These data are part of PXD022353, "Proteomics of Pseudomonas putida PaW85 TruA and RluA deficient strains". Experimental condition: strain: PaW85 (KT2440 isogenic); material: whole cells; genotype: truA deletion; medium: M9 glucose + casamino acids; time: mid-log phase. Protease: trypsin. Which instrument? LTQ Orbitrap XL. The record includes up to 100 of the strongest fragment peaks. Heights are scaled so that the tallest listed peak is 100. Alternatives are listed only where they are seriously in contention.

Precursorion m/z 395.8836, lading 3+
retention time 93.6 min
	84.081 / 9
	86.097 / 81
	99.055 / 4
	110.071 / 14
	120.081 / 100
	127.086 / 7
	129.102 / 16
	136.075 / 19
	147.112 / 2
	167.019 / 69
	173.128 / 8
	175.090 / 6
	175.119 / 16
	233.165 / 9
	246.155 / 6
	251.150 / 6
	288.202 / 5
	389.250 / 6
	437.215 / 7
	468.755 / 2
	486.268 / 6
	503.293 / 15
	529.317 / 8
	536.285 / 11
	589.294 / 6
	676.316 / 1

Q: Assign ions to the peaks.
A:
175.119	y1
288.202	y2
389.250	y3
503.293	y4
251.150	b2
437.215	b4
536.285	b5
486.268	y4-17
86.097	imm. L/I
110.071	imm. H
120.081	imm. F

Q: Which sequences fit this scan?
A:
- LHGEVFNTLR: near certain

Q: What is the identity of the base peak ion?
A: The identity of the m/z 120.081 peak is imm. F: the immonium ion of phenylalanine.

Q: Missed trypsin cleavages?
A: The peptide contains none.

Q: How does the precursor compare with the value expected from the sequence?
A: Compared with the calculated m/z (395.8840), the error amounts to -1.0 ppm.